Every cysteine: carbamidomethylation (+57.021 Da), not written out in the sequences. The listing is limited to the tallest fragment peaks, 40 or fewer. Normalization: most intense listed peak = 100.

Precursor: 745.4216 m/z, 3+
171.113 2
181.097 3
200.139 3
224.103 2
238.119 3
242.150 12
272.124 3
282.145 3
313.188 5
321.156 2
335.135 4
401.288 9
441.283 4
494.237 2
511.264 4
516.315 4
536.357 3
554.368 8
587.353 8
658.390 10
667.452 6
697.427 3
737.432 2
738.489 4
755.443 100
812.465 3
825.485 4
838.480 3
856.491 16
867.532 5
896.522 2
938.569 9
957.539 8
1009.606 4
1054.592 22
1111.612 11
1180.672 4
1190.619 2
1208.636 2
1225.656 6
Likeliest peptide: IQAKIIAEAANGPTTPAADRIL
Match confidence: 99%
Modified residues: none | Formula: C98H168N28O31 | Error: -0.0 ppm | Bonds covered: 18 of 21 | Protein: Glutamate dehydrogenase (gdh-1, Q23621) | Organism: Caenorhabditis elegans | Neutral mass: 2233.243 Da | Peptide ends: one end was not made by the enzyme | Stretches of unproven order: I1-Q2, R20-L22
Peak labels: y3+ 401.288, y4+ 516.315, y5+ 587.353, y6+ 658.390, y7+ 755.443, y8+ 856.491, y9+ 957.539, y10+ 1054.592, y11+ 1111.612, y12+ 1225.656, b2+ 242.150, b3+ 313.188, b4+ 441.283, b5+ 554.368, b6+ 667.452, b7+ 738.489, b8+ 867.532, b9+ 938.569, b10+ 1009.606, b12+ 1180.672, y7-H2O+ 737.432, y8-H2O+ 838.480, y12-NH3+ 1208.636, b5-H2O+ 536.357, int AK 200.139, int AEA 272.124, int PAADR 511.264

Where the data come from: Biological source: Caenorhabditis elegans. Experimental condition: strain: syp-4::ha(ie29); gfp::cosa-1(meIs8); genotype: HA-tagged SYP-4, GFP-tagged COSA-1; material: meiotic nuclei from germline; time: young adult (48 hours after L1); medium: peptone-enriched nematode growth medium with E. coli OP50; treatment: bait: anti-HA antibody (SYP-4::HA); extract: anti-HA immunoprecipitation, in-gel digestion. Protein cleavage by chymotrypsin.